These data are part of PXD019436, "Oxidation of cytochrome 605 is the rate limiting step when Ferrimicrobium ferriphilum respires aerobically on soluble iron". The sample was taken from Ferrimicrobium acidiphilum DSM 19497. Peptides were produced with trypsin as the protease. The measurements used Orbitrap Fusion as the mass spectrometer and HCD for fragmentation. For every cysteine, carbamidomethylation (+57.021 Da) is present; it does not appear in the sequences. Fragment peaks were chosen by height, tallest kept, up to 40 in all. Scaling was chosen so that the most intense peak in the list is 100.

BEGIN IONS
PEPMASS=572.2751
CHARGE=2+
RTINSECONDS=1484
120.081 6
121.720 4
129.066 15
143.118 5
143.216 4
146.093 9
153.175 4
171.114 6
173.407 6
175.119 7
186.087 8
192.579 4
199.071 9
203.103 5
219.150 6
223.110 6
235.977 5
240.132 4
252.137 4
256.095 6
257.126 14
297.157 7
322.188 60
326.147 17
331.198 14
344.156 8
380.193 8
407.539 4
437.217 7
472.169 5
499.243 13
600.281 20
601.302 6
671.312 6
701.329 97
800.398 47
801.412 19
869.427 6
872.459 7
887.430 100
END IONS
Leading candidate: AGQSVTYDFR
Chance of being right: 0.99
Other possibilities: nothing close
Modified residues: none
Molecular formula: C50H74N14O17
Error: +0.0 ppm
Intensity explained: 72%
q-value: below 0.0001
Source protein: DUF7507 domain-containing protein (FEAC_09300, A0A0D8FVB6)
Residues whose order the peaks leave open: A1-G2
Peak identities: 175.119 (y1) | 322.188 (y2) | 437.217 (y3) | 600.281 (y4) | 701.329 (y5) | 800.398 (y6) | 887.430 (y7) | 129.066 (b2) | 257.126 (b3) | 344.156 (b4) | 869.427 (y7-H2O) | 499.243 (y8-H2O 2+) | 326.147 (b4-H2O) | 186.087 (internal GQ) | 120.081 (imm(F))